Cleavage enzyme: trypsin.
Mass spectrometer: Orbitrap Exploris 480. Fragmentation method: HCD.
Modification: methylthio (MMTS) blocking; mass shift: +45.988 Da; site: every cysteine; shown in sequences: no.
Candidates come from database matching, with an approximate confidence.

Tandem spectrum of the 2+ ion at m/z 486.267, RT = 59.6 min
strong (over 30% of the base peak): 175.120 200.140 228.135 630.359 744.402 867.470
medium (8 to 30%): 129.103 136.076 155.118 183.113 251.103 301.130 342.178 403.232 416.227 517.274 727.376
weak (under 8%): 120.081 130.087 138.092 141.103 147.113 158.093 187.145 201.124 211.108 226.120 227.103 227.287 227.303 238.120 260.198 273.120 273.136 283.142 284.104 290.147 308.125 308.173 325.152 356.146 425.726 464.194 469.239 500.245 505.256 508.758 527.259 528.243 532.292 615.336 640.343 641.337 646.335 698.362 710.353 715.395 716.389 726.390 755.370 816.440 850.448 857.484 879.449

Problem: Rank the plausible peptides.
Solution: NLNLNLDR
Conf.: 0.99
Lower-ranked matches: none found

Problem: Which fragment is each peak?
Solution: {"y1-NH3": 158.093, "y1": 175.120, "a2": 200.140, "b2-NH3": 211.108, "b2": 228.135, "y2-NH3": 273.120, "y2": 290.147, "b3-NH3": 325.152, "b3": 342.178, "y3": 403.232, "y4-NH3": 500.245, "y4": 517.274, "y5": 630.359, "y6-H2O": 726.390, "y6-NH3": 727.376, "y6": 744.402, "y7": 857.484}

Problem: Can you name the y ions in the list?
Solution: y1, y2, y3, y4, y5, y6 and y7.

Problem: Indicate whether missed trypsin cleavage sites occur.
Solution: Zero.